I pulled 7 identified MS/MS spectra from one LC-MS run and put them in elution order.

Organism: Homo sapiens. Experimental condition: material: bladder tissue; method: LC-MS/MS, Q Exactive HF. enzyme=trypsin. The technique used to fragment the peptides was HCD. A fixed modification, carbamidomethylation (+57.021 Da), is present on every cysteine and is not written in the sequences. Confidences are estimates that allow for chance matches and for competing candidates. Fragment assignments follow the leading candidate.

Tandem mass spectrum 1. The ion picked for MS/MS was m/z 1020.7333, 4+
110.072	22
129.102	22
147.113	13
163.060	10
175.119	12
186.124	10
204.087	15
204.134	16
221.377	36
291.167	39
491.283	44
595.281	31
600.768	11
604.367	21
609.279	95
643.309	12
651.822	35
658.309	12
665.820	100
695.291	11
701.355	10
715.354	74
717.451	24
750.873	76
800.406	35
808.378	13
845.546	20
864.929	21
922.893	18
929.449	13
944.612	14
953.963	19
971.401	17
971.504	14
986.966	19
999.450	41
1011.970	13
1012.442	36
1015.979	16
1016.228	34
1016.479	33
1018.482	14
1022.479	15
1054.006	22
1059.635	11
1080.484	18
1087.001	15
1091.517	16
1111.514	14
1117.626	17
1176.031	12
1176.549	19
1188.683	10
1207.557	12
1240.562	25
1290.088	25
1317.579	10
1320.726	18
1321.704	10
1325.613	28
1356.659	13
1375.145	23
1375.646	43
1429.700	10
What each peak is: {"147.11": "y1", "204.13": "y2", "291.17": "y3", "491.28": "y5", "604.37": "y6", "717.45": "y7", "845.55": "y8", "944.61": "y9", "1059.64": "y10", "1188.68": "y11", "953.96": "y17^2", "1018.48": "y18^2", "1054.01": "y19^2", "1111.51": "y20^2", "1176.03": "y21^2", "1240.56": "y22^2", "1290.09": "y23^2", "1325.61": "y24^2", "1375.15": "y25^2", "695.29": "b7", "808.38": "b8", "1080.48": "b11", "609.28": "b12^2", "665.82": "b13^2", "1429.70": "b14", "715.35": "b14^2", "750.87": "b15^2", "800.41": "b16^2", "864.93": "b17^2", "929.45": "b18^2", "986.97": "b19^2", "658.31": "b19^3", "1022.48": "b20^2", "1087.00": "b21^2", "129.10": "y1-H2O", "186.12": "y2-H2O", "600.77": "b12-NH3^2", "1015.98": "prec-H2O^4", "1016.23": "prec-NH3^4", "110.07": "imm(H)", "1016.48": "prec-NH3^4 M+1", "1375.65": "y25^2 M+1"}
Leading candidate: CGSGPVHISGQHLVAVEEDAESEDEEEEDVKLLSISGK selected as M+1
Assignment confidence: high, 90%
Protein's organism: Homo sapiens

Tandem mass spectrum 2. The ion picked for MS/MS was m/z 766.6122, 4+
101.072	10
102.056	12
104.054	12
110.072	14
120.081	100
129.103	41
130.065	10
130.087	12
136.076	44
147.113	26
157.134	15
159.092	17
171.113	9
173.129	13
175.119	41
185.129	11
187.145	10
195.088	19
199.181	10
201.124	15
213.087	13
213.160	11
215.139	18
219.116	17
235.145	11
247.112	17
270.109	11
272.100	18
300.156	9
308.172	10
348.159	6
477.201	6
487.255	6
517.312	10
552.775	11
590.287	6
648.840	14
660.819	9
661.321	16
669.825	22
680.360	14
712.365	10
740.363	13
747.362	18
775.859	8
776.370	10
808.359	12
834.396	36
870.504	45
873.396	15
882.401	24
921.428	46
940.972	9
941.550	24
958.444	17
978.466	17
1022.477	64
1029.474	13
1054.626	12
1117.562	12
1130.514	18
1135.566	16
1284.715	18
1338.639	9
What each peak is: {"175.12": "y1", "517.31": "y4", "747.36": "y6", "834.40": "y7", "921.43": "y8", "1022.48": "y9", "1135.57": "y10", "195.09": "b2", "308.17": "b3", "487.26": "b9^2", "552.78": "b10^2", "1338.64": "b12", "669.83": "b12^2", "775.86": "b14^2", "660.82": "b12-H2O^2", "882.40": "b17-H2O^2", "173.13": "internal LS-CO", "187.15": "internal LT-CO", "201.12": "internal LS", "213.09": "internal PD", "215.14": "internal LT", "270.11": "internal PDG", "101.07": "imm(Q)", "104.05": "imm(M)", "110.07": "imm(H)", "120.08": "imm(F)", "159.09": "imm(W)"}
Leading candidate: GHLSWVHGVMFSPDGSSFLTSSDDQTIR
Assignment confidence: very high, 99%
Protein's organism: Homo sapiens

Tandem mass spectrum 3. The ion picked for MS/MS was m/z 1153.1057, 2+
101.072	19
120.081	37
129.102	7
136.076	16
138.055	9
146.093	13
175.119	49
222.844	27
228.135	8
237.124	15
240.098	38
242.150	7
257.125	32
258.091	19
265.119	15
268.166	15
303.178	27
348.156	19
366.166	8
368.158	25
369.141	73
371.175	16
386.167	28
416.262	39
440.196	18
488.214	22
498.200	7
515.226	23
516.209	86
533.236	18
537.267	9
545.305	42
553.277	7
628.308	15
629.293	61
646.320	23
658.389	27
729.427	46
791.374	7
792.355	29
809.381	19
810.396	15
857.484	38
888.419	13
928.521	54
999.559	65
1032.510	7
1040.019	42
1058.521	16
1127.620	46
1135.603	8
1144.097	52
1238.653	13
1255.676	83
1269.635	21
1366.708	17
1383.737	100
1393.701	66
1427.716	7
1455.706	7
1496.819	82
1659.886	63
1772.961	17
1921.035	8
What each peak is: {"175.12": "y1", "303.18": "y2", "416.26": "y3", "545.31": "y4", "658.39": "y5", "729.43": "y6", "857.48": "y7", "928.52": "y8", "999.56": "y9", "1127.62": "y10", "1255.68": "y11", "1383.74": "y12", "1496.82": "y13", "1659.89": "y14", "1772.96": "y15", "257.13": "b2", "386.17": "b3", "533.24": "b4", "646.32": "b5", "809.38": "b6", "1238.65": "y11-NH3", "1366.71": "y12-NH3", "240.10": "b2-NH3", "368.16": "b3-H2O", "369.14": "b3-NH3", "515.23": "b4-H2O", "516.21": "b4-NH3", "628.31": "b5-H2O", "629.29": "b5-NH3", "791.37": "b6-H2O", "792.36": "b6-NH3", "1032.51": "b8-H2O", "101.07": "a1", "1144.10": "prec-H2O^2", "242.15": "internal LQ", "120.08": "imm(F)", "136.08": "imm(Y)"}
Leading candidate: QQEFLYLQQQAAQALELQR
Assignment confidence: very high, 99%
Protein's organism: Homo sapiens

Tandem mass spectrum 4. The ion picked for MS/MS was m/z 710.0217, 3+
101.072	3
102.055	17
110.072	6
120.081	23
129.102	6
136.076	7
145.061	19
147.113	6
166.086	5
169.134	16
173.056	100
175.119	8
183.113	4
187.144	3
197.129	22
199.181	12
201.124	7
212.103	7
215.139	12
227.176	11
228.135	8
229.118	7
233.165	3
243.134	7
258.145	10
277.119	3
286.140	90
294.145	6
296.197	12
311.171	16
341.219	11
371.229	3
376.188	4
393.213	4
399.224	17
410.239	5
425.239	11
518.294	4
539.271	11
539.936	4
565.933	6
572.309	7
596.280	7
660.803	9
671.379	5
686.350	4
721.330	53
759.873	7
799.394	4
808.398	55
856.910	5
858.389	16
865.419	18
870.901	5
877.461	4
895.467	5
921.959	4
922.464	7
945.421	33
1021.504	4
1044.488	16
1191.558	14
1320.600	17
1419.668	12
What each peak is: {"175.12": "y1", "721.33": "y6", "858.39": "y7", "945.42": "y8", "1044.49": "y9", "1191.56": "y10", "596.28": "y10^2", "1320.60": "y11", "660.80": "y11^2", "1419.67": "y12", "759.87": "y13^2", "808.40": "y14^2", "865.42": "y15^2", "921.96": "y16^2", "173.06": "b1", "286.14": "b2", "399.22": "b3", "799.39": "y14-H2O^2", "856.91": "y15-NH3^2", "145.06": "a1", "258.15": "a2", "371.23": "a3", "169.13": "internal PV-CO", "197.13": "internal PV", "199.18": "internal LL-CO", "201.12": "internal VE-CO", "212.10": "internal NP", "227.18": "internal LL", "228.14": "internal LN", "229.12": "internal VE", "277.12": "internal EF", "296.20": "internal PVV", "311.17": "internal NPV", "341.22": "internal LLN", "376.19": "internal VEF", "410.24": "internal NPVV", "425.24": "internal PVVE", "572.31": "internal PVVEF", "671.38": "internal PVVEFV", "102.06": "imm(E)", "110.07": "imm(H)", "120.08": "imm(F)", "922.46": "y16^2 M+1"}
Leading candidate: [+43.0058]-ELLNPVVEFVSHPSTTCR
Assignment confidence: very high, 99%
Protein's organism: Homo sapiens

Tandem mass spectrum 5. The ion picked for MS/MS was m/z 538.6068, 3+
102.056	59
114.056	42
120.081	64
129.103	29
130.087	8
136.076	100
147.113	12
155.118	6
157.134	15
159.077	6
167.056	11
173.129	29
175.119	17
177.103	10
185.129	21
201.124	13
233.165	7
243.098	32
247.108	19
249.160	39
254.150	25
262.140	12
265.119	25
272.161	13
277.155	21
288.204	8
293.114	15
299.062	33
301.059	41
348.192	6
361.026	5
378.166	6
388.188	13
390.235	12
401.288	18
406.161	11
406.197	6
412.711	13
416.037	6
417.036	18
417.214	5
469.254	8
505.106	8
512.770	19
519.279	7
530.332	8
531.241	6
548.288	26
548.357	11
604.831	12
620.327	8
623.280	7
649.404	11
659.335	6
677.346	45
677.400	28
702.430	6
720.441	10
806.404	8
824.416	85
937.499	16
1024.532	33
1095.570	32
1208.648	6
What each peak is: {"147.11": "y1", "262.14": "y2", "390.24": "y3", "519.28": "y4", "620.33": "y5", "677.35": "y6", "824.42": "y7", "412.71": "y7^2", "937.50": "y8", "469.25": "y8^2", "1024.53": "y9", "512.77": "y9^2", "1095.57": "y10", "548.29": "y10^2", "1208.65": "y11", "604.83": "y11^2", "114.06": "b1", "243.10": "b2", "406.16": "b3", "129.10": "y1-H2O", "130.09": "y1-NH3", "659.34": "y6-H2O", "806.40": "y7-H2O", "378.17": "a3", "157.13": "internal LA-CO", "159.08": "internal AS", "173.13": "internal SI-CO", "185.13": "internal LA", "201.12": "internal SI", "249.16": "internal YL-CO", "254.15": "internal LAS-H2O", "265.12": "internal EY-CO", "272.16": "internal LAS", "277.16": "internal YL", "293.11": "internal EY", "348.19": "internal YLA", "388.19": "internal EYL-H2O", "406.20": "internal EYL", "102.06": "imm(E)", "120.08": "imm(F)", "136.08": "imm(Y)"}
Leading candidate: [+42.0106]-AEYLASIFGTEKDK
Assignment confidence: very high, 99%

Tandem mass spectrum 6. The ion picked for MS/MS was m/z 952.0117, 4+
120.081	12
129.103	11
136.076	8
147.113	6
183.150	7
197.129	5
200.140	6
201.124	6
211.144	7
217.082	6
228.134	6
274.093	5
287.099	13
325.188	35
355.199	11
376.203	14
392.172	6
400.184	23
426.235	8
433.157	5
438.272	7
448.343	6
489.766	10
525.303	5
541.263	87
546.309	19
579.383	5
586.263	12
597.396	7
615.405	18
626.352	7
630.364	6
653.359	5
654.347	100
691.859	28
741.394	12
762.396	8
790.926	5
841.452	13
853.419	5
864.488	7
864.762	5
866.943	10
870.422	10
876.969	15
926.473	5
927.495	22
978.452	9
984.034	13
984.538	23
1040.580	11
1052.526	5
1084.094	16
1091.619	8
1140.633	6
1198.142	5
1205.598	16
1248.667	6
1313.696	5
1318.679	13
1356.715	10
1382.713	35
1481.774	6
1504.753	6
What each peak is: {"147.11": "y1", "630.36": "y5", "1382.71": "y12", "691.86": "y12^2", "1481.77": "y13", "741.39": "y13^2", "790.93": "y14^2", "841.45": "y15^2", "876.97": "y16^2", "927.50": "y17^2", "984.03": "y18^2", "1040.58": "y19^2", "1084.09": "y20^2", "1140.63": "y21^2", "1198.14": "y22^2", "1248.67": "y23^2", "1356.72": "y25^2", "129.10": "y1-H2O", "325.19": "internal PIN", "433.16": "internal SETD", "438.27": "internal IPIN", "525.30": "internal PINIS", "654.35": "internal PINISE", "984.54": "y18^2 M+1"}
Leading candidate: [+42.0106]-VGSAADIPINISETDLSLLTATVVPPSGREEPCLLK
Assignment confidence: high, 90%
Protein's organism: Homo sapiens

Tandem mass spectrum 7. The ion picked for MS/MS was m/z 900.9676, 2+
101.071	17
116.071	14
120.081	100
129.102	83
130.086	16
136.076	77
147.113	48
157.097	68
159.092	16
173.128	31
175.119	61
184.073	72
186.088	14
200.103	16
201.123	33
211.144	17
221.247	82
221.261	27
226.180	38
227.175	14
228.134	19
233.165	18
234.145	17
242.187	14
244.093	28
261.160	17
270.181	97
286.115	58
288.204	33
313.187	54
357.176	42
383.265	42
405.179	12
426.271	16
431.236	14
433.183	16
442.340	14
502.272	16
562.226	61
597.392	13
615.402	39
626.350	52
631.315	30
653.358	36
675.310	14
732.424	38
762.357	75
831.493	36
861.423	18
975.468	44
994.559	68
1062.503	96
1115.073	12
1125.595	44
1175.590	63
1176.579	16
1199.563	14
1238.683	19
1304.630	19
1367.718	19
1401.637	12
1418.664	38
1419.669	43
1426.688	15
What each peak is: {"175.12": "y1", "431.24": "y4", "502.27": "y5", "631.32": "y6", "762.36": "y7", "861.42": "y8", "975.47": "y9", "1062.50": "y10", "1175.59": "y11", "1304.63": "y12", "1418.66": "y13", "157.10": "b1", "270.18": "b2", "383.27": "b3", "626.35": "b5", "1401.64": "y13-NH3", "129.10": "a1", "242.19": "a2", "357.18": "internal INE", "1419.67": "y13 M+1"}
Leading candidate: [+43.0058]-LIINELSNVMEANAAR
Assignment confidence: very high, 99%
Protein's organism: Homo sapiens